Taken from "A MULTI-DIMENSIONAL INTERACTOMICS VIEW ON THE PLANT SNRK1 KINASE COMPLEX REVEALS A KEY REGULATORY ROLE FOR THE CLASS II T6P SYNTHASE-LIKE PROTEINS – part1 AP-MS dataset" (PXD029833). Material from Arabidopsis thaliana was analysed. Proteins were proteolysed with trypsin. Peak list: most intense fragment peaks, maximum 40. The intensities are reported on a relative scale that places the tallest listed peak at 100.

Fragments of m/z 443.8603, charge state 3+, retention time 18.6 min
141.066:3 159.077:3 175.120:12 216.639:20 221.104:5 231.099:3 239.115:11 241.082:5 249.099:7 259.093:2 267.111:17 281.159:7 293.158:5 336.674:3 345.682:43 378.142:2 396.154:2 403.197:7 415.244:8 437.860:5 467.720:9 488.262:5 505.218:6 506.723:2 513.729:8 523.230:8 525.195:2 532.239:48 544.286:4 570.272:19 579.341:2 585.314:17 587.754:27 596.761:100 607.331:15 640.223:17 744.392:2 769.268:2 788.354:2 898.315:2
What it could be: {"HEEEDEETRR": "99%"}
Mods: none | Formula: C51H80N18O24 | Calculated mass: 1328.5593 Da | Error: -0.2 ppm | Explained intensity: 80% | Observed mass: 1328.559 Da
Peak labels:
* 175.120 = y1
* 216.639 = y3^2
* 231.099 = internal ET
* 239.115 = a2
* 241.082 = internal EE-H2O
* 249.099 = b2-H2O
* 259.093 = internal EE
* 267.111 = b2
* 281.159 = y4^2
* 336.674 = y5-H2O^2
* 345.682 = y5^2
* 378.142 = b3-H2O
* 396.154 = b3
* 403.197 = y6^2
* 415.244 = y3-NH3
* 437.860 = precursor-H2O^3
* 467.720 = y7^2
* 523.230 = y8-H2O^2
* 525.195 = b4
* 532.239 = y8^2
* 544.286 = y4-NH3
* 587.754 = y9-H2O^2
* 596.761 = y9^2
* 640.223 = b5
* 769.268 = b6
* 788.354 = y6-NH3
* 898.315 = b7